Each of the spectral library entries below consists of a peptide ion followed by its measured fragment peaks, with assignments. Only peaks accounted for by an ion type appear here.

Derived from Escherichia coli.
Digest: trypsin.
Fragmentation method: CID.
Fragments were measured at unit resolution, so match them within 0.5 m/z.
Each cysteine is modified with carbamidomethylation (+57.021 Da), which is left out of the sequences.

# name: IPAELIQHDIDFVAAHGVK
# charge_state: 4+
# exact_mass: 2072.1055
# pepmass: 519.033
m/z,abundance,Ion
291.75,38,y6²⁺
414.88,90,y8²⁺
509.62,84,b9²⁺
511.32,47,y5
582.30,193,y6
583.26,42,y6 isotope
586.39,36,y11²⁺
621.88,464,y17³⁺
623.43,141,b11²⁺
654.10,1000,y18³⁺
654.76,418,y12²⁺
697.00,131,b12²⁺
719.01,36,y13²⁺
$$$$
Assignment confidence: secure, 99%

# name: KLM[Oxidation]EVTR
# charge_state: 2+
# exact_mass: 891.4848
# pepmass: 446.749
m/z,abundance,Ion
175.11,273,y1
225.20,94,b2-NH3
242.16,342,b2
259.07,141,y2-NH3
276.23,134,y2
375.22,255,y3
504.28,293,y4
505.20,81,y4 isotope
651.31,733,y5
652.24,281,y5 isotope
700.40,542,b6-H2O
718.42,109,b6
764.38,1000,y6
765.42,384,y6 isotope
$$$$
Assignment confidence: secure, 99%

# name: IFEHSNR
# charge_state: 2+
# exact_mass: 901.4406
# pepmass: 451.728
m/z,abundance,Ion
175.13,229,y1
233.17,423,a2
261.08,167,b2
376.11,240,y3
390.26,158,b3
395.29,482,y6²⁺
442.42,1000,parent-H2O²⁺
513.35,413,y4
514.23,77,y4 isotope
527.26,106,b4
642.34,786,y5
643.32,188,y5 isotope
789.34,89,y6
$$$$
Assignment confidence: secure, 99%

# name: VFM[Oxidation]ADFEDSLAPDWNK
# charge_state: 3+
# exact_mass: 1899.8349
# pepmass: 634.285
m/z,abundance,Ion
330.29,162,y5²⁺
365.76,76,y6²⁺
520.64,37,b9-H2O²⁺
529.85,74,b9²⁺
577.39,415,b10-H2O²⁺
580.16,24,b5
581.18,12,b5 isotope
586.41,420,b10²⁺
612.86,62,b11-H2O²⁺
621.91,1000,b11²⁺
642.32,22,y5-NH3
659.27,810,y5
660.25,195,y5 isotope
730.35,460,y6
731.33,105,y6 isotope
827.98,21,y14²⁺
843.39,29,y7
971.32,15,b8
1040.40,79,b9-H2O
1041.41,38,b9-H2O isotope
1058.32,103,b9
1059.36,40,b9 isotope
1153.44,21,b10-H2O
1171.46,64,b10
1172.51,24,b10 isotope
1242.49,53,b11
1243.45,32,b11 isotope
$$$$
Assignment confidence: secure, 99%

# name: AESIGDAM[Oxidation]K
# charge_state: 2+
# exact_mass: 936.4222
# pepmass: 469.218
m/z,abundance,Ion
147.12,16,y1
173.13,55,a2
201.10,120,b2
288.10,34,b3
365.28,26,y3
373.19,21,a4
383.20,96,b4-H2O
384.21,21,b4-H2O isotope
401.17,36,b4
458.20,16,b5
460.41,1000,parent-H2O²⁺
463.15,42,y4-NH3
480.21,26,y4
537.23,234,y5
538.32,46,y5 isotope
644.30,14,b7
650.29,54,y6
651.26,21,y6 isotope
719.33,23,y7-H2O
737.36,388,y7
738.35,141,y7 isotope
773.33,23,b8-H2O
791.33,21,b8
$$$$
Assignment confidence: secure, 99%